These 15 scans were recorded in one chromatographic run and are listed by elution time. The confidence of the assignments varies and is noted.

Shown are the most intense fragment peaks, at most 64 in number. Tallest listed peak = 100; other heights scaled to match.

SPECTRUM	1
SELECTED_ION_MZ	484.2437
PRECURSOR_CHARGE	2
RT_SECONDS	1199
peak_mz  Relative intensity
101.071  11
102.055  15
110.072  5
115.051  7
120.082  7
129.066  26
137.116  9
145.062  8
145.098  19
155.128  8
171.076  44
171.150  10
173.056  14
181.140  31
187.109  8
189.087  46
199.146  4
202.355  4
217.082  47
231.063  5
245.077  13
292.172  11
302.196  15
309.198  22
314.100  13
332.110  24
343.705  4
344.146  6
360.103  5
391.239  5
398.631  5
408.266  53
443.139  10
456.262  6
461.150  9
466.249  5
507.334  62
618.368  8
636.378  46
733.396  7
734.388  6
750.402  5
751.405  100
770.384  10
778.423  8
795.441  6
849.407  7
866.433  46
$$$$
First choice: TDDEVVQR[Label:13C(6)]
Confidence: high, 99%
PTMs: a heavy SILAC label on R8; Cleavages seen: 7 of 7
Identified fragments:
| m/z | ion |
|---|---|
| 181.140 | y1 |
| 309.198 | y2 |
| 408.266 | y3 |
| 507.334 | y4 |
| 636.378 | y5 |
| 751.405 | y6 |
| 866.433 | y7 |
| 217.082 | b2 |
| 332.110 | b3 |
| 461.150 | b4 |
| 292.172 | y2-NH3 |
| 391.239 | y3-NH3 |
| 618.368 | y5-H2O |
| 733.396 | y6-H2O |
| 849.407 | y7-NH3 |
| 314.100 | b3-H2O |
| 443.139 | b4-H2O |
| 189.087 | a2 |
| 171.150 | int. VV-CO |
| 199.146 | int. VV |
| 231.063 | int. DD |
| 245.077 | int. DE |
| 344.146 | int. DEV |
| 360.103 | int. DDE |
| 101.071 | Q immonium |
| 102.055 | E immonium |

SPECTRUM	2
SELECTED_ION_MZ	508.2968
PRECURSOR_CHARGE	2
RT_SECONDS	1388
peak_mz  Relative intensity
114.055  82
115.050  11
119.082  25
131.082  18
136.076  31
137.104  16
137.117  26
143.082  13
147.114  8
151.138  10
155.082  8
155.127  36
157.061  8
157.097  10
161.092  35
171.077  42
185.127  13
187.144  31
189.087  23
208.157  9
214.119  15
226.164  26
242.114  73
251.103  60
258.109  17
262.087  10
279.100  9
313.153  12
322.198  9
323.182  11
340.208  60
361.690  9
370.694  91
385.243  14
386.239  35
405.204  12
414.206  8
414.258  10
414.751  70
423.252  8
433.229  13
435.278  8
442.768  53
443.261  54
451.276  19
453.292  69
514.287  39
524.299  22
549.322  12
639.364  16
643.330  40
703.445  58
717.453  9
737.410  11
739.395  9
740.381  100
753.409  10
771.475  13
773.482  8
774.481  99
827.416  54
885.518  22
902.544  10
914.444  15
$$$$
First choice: no peptide assigned

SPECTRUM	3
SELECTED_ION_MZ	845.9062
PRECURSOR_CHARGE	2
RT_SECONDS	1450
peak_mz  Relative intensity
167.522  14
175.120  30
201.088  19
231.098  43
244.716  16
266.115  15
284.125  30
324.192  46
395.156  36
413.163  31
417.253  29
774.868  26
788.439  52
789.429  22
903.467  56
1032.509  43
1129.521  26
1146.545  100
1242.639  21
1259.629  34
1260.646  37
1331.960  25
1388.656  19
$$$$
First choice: EATELNEDGSQVK[GG]R with an M+1 precursor
Confidence: high, 99%
PTMs: a diglycine remnant of ubiquitin on K13; Cleavages seen: 8 of 13
Identified fragments:
| m/z | ion |
|---|---|
| 175.120 | y1 |
| 417.253 | y2 |
| 788.439 | y6 |
| 903.467 | y7 |
| 1032.509 | y8 |
| 1146.545 | y9 |
| 1259.629 | y10 |
| 201.088 | b2 |
| 1129.521 | y9-NH3 |
| 284.125 | b3-H2O |
| 413.163 | b4-H2O |
| 231.098 | int. TE |

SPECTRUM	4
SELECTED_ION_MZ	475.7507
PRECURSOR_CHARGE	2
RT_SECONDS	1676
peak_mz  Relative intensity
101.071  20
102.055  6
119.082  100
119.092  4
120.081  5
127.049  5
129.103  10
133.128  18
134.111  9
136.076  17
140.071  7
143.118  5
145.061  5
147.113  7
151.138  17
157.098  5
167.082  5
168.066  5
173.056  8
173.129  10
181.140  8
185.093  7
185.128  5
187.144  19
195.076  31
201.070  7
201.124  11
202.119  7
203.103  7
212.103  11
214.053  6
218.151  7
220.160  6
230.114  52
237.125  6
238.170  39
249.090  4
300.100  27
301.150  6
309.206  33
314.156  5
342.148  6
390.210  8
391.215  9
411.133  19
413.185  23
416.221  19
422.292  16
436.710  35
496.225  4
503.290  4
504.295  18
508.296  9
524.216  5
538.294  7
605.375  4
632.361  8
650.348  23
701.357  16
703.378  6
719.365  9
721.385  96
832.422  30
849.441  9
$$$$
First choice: TQAC[+125.0477]LASK[+4.0251]
Confidence: fairly high, 90%
Identified fragments:
| m/z | ion |
|---|---|
| 151.138 | y1 |
| 238.170 | y2 |
| 309.206 | y3 |
| 422.292 | y4 |
| 650.348 | y5 |
| 721.385 | y6 |
| 849.441 | y7 |
| 230.114 | b2 |
| 301.150 | b3 |
| 133.128 | y1-H2O |
| 134.111 | y1-NH3 |
| 220.160 | y2-H2O |
| 703.378 | y6-H2O |
| 832.422 | y7-NH3 |
| 416.221 | y7-H2O++ |
| 212.103 | b2-H2O |
| 202.119 | a2 |
| 413.185 | int. AC[+125.0477]L |
| 101.071 | Q immonium |

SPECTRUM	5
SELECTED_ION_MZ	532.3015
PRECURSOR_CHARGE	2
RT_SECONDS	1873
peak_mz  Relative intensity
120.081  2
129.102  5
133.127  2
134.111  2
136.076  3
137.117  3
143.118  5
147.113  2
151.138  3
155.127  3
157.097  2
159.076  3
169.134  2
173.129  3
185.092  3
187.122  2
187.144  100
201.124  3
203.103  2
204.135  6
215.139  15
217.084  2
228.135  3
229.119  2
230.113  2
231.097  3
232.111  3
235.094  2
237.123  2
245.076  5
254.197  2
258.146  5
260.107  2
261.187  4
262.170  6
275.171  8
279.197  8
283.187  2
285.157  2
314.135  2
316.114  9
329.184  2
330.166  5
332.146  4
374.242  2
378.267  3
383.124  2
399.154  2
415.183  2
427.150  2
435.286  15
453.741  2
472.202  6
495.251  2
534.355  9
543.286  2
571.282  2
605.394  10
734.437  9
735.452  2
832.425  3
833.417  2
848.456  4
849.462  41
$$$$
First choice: TLDEAVGVQK[Label:2H(4)]
Confidence: high, 99%
PTMs: a SILAC label on K10; Cleavages seen: 8 of 9
Identified fragments:
| m/z | ion |
|---|---|
| 151.138 | y1 |
| 279.197 | y2 |
| 378.267 | y3 |
| 435.286 | y4 |
| 534.355 | y5 |
| 605.394 | y6 |
| 734.437 | y7 |
| 849.462 | y8 |
| 215.139 | b2 |
| 330.166 | b3 |
| 133.127 | y1-H2O |
| 134.111 | y1-NH3 |
| 261.187 | y2-H2O |
| 262.170 | y2-NH3 |
| 187.144 | a2 |
| 129.102 | int. VG-CO |
| 157.097 | int. VG |
| 201.124 | int. LD-CO |
| 217.084 | int. DE-CO |
| 228.135 | int. VQ |
| 229.119 | int. LD |
| 245.076 | int. DE |
| 285.157 | int. GVQ |
| 316.114 | int. DEA |
| 415.183 | int. DEAV |

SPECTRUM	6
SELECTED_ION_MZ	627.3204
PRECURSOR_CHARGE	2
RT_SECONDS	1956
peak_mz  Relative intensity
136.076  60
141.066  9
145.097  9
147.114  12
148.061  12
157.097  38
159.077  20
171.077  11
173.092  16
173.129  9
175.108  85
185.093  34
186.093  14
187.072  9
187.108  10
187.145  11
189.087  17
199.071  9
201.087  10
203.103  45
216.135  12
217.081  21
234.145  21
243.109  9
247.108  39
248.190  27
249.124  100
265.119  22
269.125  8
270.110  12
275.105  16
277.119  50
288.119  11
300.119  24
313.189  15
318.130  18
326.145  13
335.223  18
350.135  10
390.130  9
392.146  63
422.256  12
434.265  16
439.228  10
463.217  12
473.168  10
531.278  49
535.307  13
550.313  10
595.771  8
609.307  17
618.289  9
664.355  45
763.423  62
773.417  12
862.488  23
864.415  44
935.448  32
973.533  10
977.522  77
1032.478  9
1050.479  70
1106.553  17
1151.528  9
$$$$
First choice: FEDVVNQSSPK[Label:2H(4)]
Confidence: high, 99%
PTMs: a SILAC label on K11; Cleavages seen: 9 of 10
Identified fragments:
| m/z | ion |
|---|---|
| 248.190 | y2 |
| 335.223 | y3 |
| 422.256 | y4 |
| 550.313 | y5 |
| 664.355 | y6 |
| 763.423 | y7 |
| 862.488 | y8 |
| 977.522 | y9 |
| 1106.553 | y10 |
| 277.119 | b2 |
| 392.146 | b3 |
| 249.124 | a2 |
| 313.189 | int. VVN |

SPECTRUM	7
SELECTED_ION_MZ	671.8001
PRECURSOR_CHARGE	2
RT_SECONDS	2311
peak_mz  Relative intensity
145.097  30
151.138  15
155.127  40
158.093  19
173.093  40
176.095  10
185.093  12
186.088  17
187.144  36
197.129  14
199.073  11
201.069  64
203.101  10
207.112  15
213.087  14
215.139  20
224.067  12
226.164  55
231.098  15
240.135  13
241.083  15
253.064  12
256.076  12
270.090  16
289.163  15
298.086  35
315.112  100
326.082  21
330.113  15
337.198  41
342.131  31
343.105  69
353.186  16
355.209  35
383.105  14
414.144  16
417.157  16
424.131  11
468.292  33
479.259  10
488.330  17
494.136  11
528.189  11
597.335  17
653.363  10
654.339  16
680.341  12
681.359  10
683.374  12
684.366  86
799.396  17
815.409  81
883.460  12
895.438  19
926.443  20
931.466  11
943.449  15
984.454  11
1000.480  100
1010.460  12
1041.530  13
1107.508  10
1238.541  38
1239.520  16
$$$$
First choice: NC[+125.0477]GQMSEIEAK[+8.0142]
Confidence: fairly high, 90%
Identified fragments:
| m/z | ion |
|---|---|
| 155.127 | y1 |
| 226.164 | y2 |
| 355.209 | y3 |
| 468.292 | y4 |
| 597.335 | y5 |
| 684.366 | y6 |
| 815.409 | y7 |
| 1000.480 | y9 |
| 343.105 | b2 |
| 528.189 | b4 |
| 337.198 | y3-H2O |
| 926.443 | y8-NH3 |
| 326.082 | b2-NH3 |
| 383.105 | b3-NH3 |
| 315.112 | a2 |
| 158.093 | int. GQ-CO |
| 186.088 | int. GQ |
| 414.144 | int. C[+125.0477]GQ |

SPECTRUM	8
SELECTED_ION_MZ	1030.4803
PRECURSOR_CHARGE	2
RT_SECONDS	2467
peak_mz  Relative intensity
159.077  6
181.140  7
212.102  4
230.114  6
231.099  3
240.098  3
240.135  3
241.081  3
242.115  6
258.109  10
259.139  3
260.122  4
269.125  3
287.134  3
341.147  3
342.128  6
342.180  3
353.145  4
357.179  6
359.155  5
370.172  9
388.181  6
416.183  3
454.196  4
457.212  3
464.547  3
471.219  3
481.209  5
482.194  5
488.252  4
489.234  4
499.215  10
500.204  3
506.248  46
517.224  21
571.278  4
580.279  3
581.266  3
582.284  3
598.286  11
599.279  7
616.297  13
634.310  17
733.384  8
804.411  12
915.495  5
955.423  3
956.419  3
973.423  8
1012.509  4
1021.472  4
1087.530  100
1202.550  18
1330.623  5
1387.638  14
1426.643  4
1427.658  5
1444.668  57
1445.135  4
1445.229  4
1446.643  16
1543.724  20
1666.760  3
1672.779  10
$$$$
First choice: TGTQEVGGQDPGEAVQPC[+125.0477]R[+6.0201]
Confidence: fairly high, 90%
Identified fragments:
| m/z | ion |
|---|---|
| 181.140 | y1 |
| 506.248 | y3 |
| 634.310 | y4 |
| 733.384 | y5 |
| 804.411 | y6 |
| 1087.530 | y9 |
| 1202.550 | y10 |
| 1330.623 | y11 |
| 1387.638 | y12 |
| 1444.668 | y13 |
| 1543.724 | y14 |
| 1672.779 | y15 |
| 159.077 | b2 |
| 260.122 | b3 |
| 388.181 | b4 |
| 517.224 | b5 |
| 616.297 | b6 |
| 973.423 | b10 |
| 1426.643 | b15 |
| 1427.658 | y13-NH3 |
| 242.115 | b3-H2O |
| 370.172 | b4-H2O |
| 499.215 | b5-H2O |
| 500.204 | b5-NH3 |
| 598.286 | b6-H2O |
| 599.279 | b6-NH3 |
| 955.423 | b10-H2O |
| 489.234 | a5 |
| 1021.472 | parent-H2O++ |
| 212.102 | int. TQ-H2O |
| 230.114 | int. TQ |
| 240.098 | int. QE-H2O |
| 258.109 | int. QE |
| 269.125 | int. GTQ-H2O |
| 287.134 | int. GTQ |
| 341.147 | int. QDP |
| 342.180 | int. VGGQ |
| 357.179 | int. QEV |
| 359.155 | int. TQE |
| 956.419 | b10-H2O M+1 |

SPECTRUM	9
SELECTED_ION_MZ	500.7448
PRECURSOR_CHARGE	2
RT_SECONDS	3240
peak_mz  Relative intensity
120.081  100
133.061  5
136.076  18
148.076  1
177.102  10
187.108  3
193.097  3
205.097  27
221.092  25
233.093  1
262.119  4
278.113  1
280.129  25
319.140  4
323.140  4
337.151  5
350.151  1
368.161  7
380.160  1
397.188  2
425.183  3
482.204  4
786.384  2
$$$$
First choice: DVC[+125.0477]LYPR[+10.0083]
Confidence: very low, 25%
Identified fragments:
| m/z | ion |
|---|---|
| 786.384 | y5 |
| 187.108 | a2 |
| 136.076 | Y immonium |

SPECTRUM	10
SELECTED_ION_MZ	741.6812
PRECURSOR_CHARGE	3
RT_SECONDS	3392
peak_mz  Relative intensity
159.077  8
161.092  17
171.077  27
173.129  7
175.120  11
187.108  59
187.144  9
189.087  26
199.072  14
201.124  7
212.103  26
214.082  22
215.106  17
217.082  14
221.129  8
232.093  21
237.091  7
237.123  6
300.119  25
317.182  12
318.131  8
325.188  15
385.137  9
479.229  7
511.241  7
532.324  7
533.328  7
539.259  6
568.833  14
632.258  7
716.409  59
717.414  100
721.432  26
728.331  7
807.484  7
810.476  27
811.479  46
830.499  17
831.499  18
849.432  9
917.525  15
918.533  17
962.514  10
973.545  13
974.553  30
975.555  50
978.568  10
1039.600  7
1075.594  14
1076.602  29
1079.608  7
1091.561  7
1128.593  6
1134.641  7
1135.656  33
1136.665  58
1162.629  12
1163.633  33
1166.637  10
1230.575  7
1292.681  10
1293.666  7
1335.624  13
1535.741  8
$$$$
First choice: DVQGTDASLDEELDRVK[GG]MS with an M+1 precursor
Confidence: fairly high, 90%
PTMs: a diglycine remnant of ubiquitin on K17; Cleavages seen: 8 of 18
Identified fragments:
| m/z | ion |
|---|---|
| 237.091 | y2 |
| 479.229 | y3 |
| 849.432 | y6 |
| 962.514 | y7 |
| 1091.561 | y8 |
| 1335.624 | y10 |
| 1535.741 | y12 |
| 215.106 | b2 |
| 187.108 | a2 |

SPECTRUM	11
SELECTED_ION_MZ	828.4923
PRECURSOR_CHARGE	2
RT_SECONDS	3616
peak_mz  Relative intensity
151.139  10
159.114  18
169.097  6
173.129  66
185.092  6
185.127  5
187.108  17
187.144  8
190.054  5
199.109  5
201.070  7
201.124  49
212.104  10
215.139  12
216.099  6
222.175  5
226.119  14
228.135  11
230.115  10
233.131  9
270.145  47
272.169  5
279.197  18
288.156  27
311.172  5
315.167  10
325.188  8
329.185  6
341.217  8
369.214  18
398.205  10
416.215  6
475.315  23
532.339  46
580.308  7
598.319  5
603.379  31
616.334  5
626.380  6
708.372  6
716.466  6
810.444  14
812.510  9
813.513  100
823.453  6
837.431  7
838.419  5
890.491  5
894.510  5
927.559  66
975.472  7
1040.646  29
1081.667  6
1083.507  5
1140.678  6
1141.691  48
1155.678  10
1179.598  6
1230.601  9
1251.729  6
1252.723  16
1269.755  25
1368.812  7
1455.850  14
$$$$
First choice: TVSVQTLNPLAGPVGAK[Label:2H(4)]
Confidence: fairly high, 90%
PTMs: a SILAC label on K17; Cleavages seen: 14 of 16
Identified fragments:
| m/z | ion |
|---|---|
| 151.139 | y1 |
| 222.175 | y2 |
| 279.197 | y3 |
| 475.315 | y5 |
| 532.339 | y6 |
| 603.379 | y7 |
| 716.466 | y8 |
| 813.513 | y9 |
| 927.559 | y10 |
| 1040.646 | y11 |
| 1141.691 | y12 |
| 1269.755 | y13 |
| 1368.812 | y14 |
| 1455.850 | y15 |
| 201.124 | b2 |
| 288.156 | b3 |
| 616.334 | b6 |
| 1251.729 | y13-H2O |
| 1252.723 | y13-NH3 |
| 626.380 | y13-H2O++ |
| 270.145 | b3-H2O |
| 369.214 | b4-H2O |
| 598.319 | b6-H2O |
| 173.129 | a2 |
| 159.114 | int. VS-CO |
| 169.097 | int. VS-H2O |
| 185.127 | int. LA |
| 187.108 | int. VS |
| 187.144 | int. TL-CO |
| 212.104 | int. NP |
| 215.139 | int. TL |
| 226.119 | int. AGP |
| 228.135 | int. VQ |
| 230.115 | int. QT |
| 311.172 | int. GPVG |
| 315.167 | int. SVQ |
| 325.188 | int. LNP |
| 329.185 | int. VQT |
| 416.215 | int. SVQT |

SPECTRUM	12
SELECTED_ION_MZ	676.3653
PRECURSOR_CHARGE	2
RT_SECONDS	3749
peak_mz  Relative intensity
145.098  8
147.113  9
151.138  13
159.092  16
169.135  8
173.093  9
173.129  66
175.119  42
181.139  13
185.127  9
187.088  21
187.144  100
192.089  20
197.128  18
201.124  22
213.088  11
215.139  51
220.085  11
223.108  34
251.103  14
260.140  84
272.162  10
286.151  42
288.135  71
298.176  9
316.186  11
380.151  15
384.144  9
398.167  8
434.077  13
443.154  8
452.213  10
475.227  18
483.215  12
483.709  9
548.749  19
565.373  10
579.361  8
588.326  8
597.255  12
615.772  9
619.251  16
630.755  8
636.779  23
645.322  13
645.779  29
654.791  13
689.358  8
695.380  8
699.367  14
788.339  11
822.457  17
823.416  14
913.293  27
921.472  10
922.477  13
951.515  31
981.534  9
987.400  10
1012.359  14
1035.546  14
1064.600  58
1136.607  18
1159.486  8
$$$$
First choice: TWLEEQGMILK[Label:2H(4)]
Confidence: high, 99%
PTMs: a SILAC label on K11; Cleavages seen: 4 of 10
Identified fragments:
| m/z | ion |
|---|---|
| 151.138 | y1 |
| 565.373 | y5 |
| 951.515 | y8 |
| 1064.600 | y9 |
| 288.135 | b2 |
| 260.140 | a2 |
| 159.092 | W immonium |

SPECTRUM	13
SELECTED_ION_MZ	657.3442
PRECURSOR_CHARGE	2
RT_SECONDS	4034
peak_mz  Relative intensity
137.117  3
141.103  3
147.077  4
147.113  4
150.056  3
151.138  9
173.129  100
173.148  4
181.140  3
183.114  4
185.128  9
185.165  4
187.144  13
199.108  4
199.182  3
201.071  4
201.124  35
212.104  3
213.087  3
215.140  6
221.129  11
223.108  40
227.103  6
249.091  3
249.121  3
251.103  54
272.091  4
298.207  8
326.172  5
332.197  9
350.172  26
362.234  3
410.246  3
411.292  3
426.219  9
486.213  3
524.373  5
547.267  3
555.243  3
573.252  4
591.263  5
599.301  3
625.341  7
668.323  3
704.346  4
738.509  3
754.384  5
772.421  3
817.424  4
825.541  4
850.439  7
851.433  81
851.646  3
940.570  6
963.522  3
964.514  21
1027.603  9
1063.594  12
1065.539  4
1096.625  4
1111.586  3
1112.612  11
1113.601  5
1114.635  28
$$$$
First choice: SYVLPEVIC[+125.0477]R[+10.0083]
Confidence: medium, 80%
Identified fragments:
| m/z | ion |
|---|---|
| 185.128 | y1 |
| 625.341 | y4 |
| 754.384 | y5 |
| 851.433 | y6 |
| 426.219 | y6++ |
| 964.514 | y7 |
| 1063.594 | y8 |
| 251.103 | b2 |
| 350.172 | b3 |
| 223.108 | a2 |
| 326.172 | int. PEV |

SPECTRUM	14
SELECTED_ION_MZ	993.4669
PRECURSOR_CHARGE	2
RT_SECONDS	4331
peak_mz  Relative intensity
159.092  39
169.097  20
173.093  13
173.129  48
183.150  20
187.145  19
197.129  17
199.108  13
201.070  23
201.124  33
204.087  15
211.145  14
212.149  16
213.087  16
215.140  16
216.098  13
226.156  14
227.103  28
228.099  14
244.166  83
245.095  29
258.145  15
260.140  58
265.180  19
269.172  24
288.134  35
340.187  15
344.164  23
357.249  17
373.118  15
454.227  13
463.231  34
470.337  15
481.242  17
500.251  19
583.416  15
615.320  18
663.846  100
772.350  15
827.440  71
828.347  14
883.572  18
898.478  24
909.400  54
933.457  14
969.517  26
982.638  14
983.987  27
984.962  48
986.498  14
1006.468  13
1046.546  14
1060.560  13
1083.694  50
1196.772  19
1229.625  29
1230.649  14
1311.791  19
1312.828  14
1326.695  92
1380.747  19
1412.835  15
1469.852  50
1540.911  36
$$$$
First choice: TWC[+125.0477]GSPPYAAPELFEGK[+8.0142]
Confidence: medium, 80%
Identified fragments:
| m/z | ion |
|---|---|
| 212.149 | y2 |
| 827.440 | y7 |
| 898.478 | y8 |
| 969.517 | y9 |
| 1229.625 | y11 |
| 615.320 | y11++ |
| 1326.695 | y12 |
| 663.846 | y12++ |
| 288.134 | b2 |
| 260.140 | a2 |
| 340.187 | int. PEL |
| 373.118 | int. C[+125.0477]GS |
| 500.251 | int. PPYAA |
| 159.092 | W immonium |

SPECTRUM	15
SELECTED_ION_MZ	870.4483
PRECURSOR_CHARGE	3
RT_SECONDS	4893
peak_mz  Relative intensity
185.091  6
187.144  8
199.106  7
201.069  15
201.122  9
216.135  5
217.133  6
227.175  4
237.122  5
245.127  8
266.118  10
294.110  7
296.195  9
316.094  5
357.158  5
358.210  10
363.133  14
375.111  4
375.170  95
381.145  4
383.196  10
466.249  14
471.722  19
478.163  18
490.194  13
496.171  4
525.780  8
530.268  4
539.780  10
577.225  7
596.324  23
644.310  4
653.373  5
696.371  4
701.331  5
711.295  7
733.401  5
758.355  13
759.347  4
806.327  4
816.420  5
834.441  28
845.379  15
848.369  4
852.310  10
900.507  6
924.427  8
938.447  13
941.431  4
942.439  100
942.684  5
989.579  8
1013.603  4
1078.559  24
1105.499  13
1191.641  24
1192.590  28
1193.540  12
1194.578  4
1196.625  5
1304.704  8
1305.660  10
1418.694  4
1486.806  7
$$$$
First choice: TPPSPGSPLPFLLLSYPSGGGGSSGSGK[Label:13C(6)15N(2)]
Confidence: fairly high, 90%
PTMs: a heavy SILAC label on K28; Cleavages seen: 13 of 27
Identified fragments:
| m/z | ion |
|---|---|
| 530.268 | y6 |
| 644.310 | y8 |
| 701.331 | y9 |
| 758.355 | y10 |
| 845.379 | y11 |
| 942.439 | y12 |
| 471.722 | y12++ |
| 1105.499 | y13 |
| 1418.694 | y16 |
| 199.106 | b2 |
| 383.196 | b4 |
| 834.441 | b9 |
| 1078.559 | b11 |
| 1191.641 | b12 |
| 1304.704 | b13 |
| 924.427 | y12-H2O |
| 816.420 | b9-H2O |
| 1486.806 | b15-H2O |
| 358.210 | int. LPF |

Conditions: The analysed material came from Homo sapiens. Experimental condition: strain: HAP1; material: cells; dose: 5 µM; time: 4 hours; extract: diGly (ubiquitin remnant) peptide enrichment. Proteolytic enzyme: trypsin. MS/MS on Q Exactive Plus, fragmentation by HCD.